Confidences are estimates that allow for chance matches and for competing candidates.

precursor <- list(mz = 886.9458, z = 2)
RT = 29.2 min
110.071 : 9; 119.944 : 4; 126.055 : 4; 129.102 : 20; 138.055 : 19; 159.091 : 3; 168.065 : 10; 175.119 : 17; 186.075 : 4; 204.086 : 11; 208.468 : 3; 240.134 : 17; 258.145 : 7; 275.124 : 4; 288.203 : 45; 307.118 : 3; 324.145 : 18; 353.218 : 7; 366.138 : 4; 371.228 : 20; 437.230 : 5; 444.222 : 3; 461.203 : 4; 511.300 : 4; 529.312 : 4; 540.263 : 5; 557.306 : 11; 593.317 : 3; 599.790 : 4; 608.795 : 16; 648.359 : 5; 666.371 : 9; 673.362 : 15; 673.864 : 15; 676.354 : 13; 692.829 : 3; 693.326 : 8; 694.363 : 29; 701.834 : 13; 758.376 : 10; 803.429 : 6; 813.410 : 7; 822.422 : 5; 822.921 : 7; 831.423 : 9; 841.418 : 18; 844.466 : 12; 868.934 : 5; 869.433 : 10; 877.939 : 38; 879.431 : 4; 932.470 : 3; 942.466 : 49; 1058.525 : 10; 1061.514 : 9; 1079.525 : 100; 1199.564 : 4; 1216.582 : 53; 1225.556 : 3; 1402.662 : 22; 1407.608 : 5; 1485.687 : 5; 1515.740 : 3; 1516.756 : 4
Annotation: H immonium 110.071; W immonium 159.091; y1 175.119; b2-H2O 240.134; b2 258.145; internal-HH 275.124; y2 288.203; internal-WH 324.145; b3-H2O 353.218; b3 371.228; internal-IWH 437.230; internal-WHH 461.203; a4 529.312; y8++ 540.263; b4 557.306; y9-H2O++ 599.790; y9++ 608.795; a5 666.371; b5-H2O 676.354; y10-H2O++ 692.829; y10-NH3++ 693.326; b5 694.363; y10++ 701.834; y11++ 758.376; a6 803.429; b6-H2O 813.410; y12++ 822.422; y12++ isotope 822.921; b6 831.423; y6 841.418; prec-H2O++ 877.939; b7 932.470; y7 942.466; y9-NH3 1199.564; y9 1216.582; y10 1402.662; b11 1485.687; y11 1515.740; y11 isotope 1516.756
Peptide: EKIWHHTFYNELR
P(correct): 0.99
Formula: C83H117N23O21
Monoisotopic mass: 1771.8794 Da
Precursor error: -1.3 ppm
Explained intensity: 64%
Backbone bonds with an ion: 9 of 12
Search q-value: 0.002
Neutral mass: 1771.877 Da
Specificity: one end was not made by the enzyme

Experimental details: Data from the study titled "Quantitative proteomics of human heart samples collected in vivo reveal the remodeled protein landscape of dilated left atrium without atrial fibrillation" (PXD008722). Species: Homo sapiens. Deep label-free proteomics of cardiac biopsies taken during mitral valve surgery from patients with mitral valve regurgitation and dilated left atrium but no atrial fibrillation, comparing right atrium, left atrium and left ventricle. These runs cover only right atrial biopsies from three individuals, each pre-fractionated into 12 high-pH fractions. Sample conditions: material: right atrium biopsy; clinical group: mitral valve regurgitation; fraction: 12. Proteolysis was carried out with trypsin. Data were collected with HCD fragmentation on Q Exactive.